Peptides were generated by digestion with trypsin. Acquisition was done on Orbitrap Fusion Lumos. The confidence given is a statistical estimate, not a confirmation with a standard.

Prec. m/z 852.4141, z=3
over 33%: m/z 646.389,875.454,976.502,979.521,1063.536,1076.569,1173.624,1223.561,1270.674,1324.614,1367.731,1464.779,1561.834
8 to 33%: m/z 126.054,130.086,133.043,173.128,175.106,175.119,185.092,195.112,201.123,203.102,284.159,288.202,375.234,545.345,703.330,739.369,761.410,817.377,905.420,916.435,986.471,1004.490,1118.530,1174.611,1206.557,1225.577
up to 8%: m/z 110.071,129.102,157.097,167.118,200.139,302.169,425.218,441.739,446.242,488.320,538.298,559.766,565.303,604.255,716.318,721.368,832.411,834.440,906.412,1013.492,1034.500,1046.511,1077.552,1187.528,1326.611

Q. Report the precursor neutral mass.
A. That works out to 2554.220 Da: (m/z − 1.00728) × 3.

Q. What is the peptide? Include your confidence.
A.
1) TTVTGDKDSVNLTC[Carbamidomethyl]STNDTGISIR (very strong)

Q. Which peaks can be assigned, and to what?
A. imm(C(cam)) = 133.043, int. TV-CO = 173.128, a2 = 175.106, y1 = 175.119, b2-H2O = 185.092, int. TV = 201.123, b2 = 203.102, b3-H2O = 284.159, y2 = 288.202, b3 = 302.169, y3 = 375.234, y4 = 488.320, y5 = 545.345, b11++ = 559.766, y6 = 646.389, y7 = 761.410, y8 = 875.454, b9 = 905.420, y9 = 976.502, b10-H2O = 986.471, b10 = 1004.490, y10-NH3 = 1046.511, y10 = 1063.536, b11 = 1118.530, y11 = 1223.561, y12 = 1324.614

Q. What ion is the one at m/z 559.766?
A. The m/z 559.766 peak is b11++, meaning the first 11 residues (TTVTGDKDSVN), charge 2+.